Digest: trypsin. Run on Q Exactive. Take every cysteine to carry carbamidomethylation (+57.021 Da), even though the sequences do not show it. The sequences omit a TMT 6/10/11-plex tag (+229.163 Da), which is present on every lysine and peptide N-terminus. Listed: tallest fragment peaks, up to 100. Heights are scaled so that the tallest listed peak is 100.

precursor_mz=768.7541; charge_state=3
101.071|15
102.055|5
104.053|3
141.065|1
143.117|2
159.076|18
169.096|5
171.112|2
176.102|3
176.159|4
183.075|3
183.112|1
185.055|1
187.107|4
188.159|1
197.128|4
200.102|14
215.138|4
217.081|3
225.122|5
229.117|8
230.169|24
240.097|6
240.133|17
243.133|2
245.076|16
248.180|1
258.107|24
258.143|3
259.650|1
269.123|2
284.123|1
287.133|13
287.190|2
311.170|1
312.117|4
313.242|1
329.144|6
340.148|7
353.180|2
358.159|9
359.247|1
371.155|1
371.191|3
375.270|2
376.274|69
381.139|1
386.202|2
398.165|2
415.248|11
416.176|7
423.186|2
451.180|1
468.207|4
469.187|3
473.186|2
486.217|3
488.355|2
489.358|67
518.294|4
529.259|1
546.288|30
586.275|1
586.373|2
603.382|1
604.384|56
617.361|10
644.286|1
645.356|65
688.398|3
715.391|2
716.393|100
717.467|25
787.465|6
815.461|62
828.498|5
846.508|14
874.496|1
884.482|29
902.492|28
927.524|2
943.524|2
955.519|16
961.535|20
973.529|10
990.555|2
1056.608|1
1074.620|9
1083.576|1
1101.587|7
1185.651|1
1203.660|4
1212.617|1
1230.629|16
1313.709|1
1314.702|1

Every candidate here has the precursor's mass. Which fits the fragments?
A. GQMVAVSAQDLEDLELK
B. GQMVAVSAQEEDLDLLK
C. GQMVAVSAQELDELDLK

C = GQMVAVSAQELDELDLK.

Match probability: 0.99
Peak annotations: 376.274 (y1) | 489.358 (y2) | 604.384 (y3) | 717.467 (y4) | 846.508 (y5) | 961.535 (y6) | 1074.620 (y7) | 1203.660 (y8) | 287.190 (b1) | 415.248 (b2) | 546.288 (b3) | 645.356 (b4) | 716.393 (b5) | 815.461 (b6) | 902.492 (b7) | 973.529 (b8) | 1101.587 (b9) | 1230.629 (b10) | 359.247 (y1-NH3) | 586.373 (y3-H2O) | 828.498 (y5-H2O) | 943.524 (y6-H2O) | 1056.608 (y7-H2O) | 1185.651 (y8-H2O) | 1313.709 (y9-H2O) | 1314.702 (y9-NH3) | 529.259 (b3-NH3) | 884.482 (b7-H2O) | 955.519 (b8-H2O) | 1083.576 (b9-H2O) | 1212.617 (b10-H2O) | 518.294 (a3) | 617.361 (a4) | 688.398 (a5) | 787.465 (a6) | 874.496 (a7) | 141.065 (int. SA-H2O) | 143.117 (int. VA-CO) | 159.076 (int. SA) | 169.096 (int. VS-H2O) | 171.112 (int. VA) | 187.107 (int. VS) | 200.102 (int. AQ) | 215.138 (int. EL-CO) | 217.081 (int. DE-CO) | 225.122 (int. EL-H2O) | 229.117 (int. LD) | 240.097 (int. QE-H2O) | 240.133 (int. AVS-H2O) | 243.133 (int. EL) | 245.076 (int. DE) | 258.107 (int. QE) | 258.143 (int. AVS) | 269.123 (int. SAQ-H2O) | 287.133 (int. SAQ) | 329.144 (int. AQE) | 340.148 (int. ELD-H2O) | 353.180 (int. QEL-H2O) | 358.159 (int. ELD) | 371.191 (int. QEL) | 386.202 (int. VSAQ) | 416.176 (int. SAQE) | 473.186 (int. DELD) | 486.217 (int. QELD) | 101.071 (Imm-Q) | 102.055 (Imm-E) | 104.053 (Imm-M) | 230.169 (cleaved tag)